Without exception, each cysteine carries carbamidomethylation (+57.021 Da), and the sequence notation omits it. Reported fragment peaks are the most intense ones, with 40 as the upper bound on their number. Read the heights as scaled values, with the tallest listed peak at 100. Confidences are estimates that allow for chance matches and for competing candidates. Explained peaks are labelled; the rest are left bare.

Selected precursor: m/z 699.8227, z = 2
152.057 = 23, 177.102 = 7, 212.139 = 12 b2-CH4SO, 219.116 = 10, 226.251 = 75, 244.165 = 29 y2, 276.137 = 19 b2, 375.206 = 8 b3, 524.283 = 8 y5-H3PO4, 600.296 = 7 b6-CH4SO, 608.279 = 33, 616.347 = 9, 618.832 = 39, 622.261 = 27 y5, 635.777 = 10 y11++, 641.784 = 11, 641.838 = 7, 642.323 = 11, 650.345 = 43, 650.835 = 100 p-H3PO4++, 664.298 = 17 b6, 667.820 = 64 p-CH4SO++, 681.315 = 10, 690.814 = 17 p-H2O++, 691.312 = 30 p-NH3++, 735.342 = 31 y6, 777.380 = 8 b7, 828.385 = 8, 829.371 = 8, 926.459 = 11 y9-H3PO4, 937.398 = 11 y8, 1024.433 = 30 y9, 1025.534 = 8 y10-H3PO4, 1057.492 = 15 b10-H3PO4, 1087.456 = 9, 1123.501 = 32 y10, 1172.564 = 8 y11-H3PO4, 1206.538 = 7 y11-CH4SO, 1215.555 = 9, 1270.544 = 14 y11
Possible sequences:
  KM(ox)VSSDLPNS(ph)PK [0.99]
Modifications: oxidation on M2 and phosphorylation on S10
Formula: C55H96N15O23PS
Explained intensity: 63%
Bonds covered: 7 of 11
Order not fixed by the main ion series: S5-D6, P8-S10, P11-K12

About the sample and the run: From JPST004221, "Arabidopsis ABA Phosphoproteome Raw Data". The analysed material came from Arabidopsis thaliana. The sample: strain: Col-0; genotype: wild type; material: root; treatment: abscisic acid (ABA); dose: 50 µM; time: 0 min; extract: phosphopeptide enrichment (HAMMOC). For digestion, trypsin was used. MS/MS on Q Exactive, fragmentation by HCD.